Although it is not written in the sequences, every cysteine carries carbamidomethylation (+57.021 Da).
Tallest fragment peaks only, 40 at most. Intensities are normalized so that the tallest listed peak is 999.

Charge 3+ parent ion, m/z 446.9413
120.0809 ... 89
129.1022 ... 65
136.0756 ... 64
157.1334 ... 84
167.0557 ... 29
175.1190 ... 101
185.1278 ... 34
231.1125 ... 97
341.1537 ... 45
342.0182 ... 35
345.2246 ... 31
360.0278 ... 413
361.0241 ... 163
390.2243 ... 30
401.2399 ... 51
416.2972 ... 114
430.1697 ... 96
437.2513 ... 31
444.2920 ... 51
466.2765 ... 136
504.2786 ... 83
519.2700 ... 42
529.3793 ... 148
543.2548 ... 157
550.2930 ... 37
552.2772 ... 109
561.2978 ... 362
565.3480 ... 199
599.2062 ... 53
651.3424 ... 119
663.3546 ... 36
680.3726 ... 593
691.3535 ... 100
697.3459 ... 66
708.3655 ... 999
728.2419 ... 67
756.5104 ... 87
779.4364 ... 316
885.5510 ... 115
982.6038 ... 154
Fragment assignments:
y1 +R	175.1190
y3 +LK	416.2972
y4 +L	529.3793
y6 +NL	756.5104
y7 +E	885.5510
y8 +P	982.6038
b6	697.3459
Sequences that fit:
- DLKPENLLLKR (highly likely)
Modifications: none; Formula: C60H107N17O17; Calculated monoisotopic mass: 1337.8031 Da; Bonds covered: 7 of 10; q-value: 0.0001; Source protein: Uncharacterized protein (CHLRE_02g075900v5, A8IA26)

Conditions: organism=Chlamydomonas reinhardtii. Experimental condition: material: cells, membrane-enriched pellet; treatment: control (UV-B blocked); time: 16 h; medium: High Salt Medium. For digestion, trypsin was used. MS instrument: Q Exactive HF.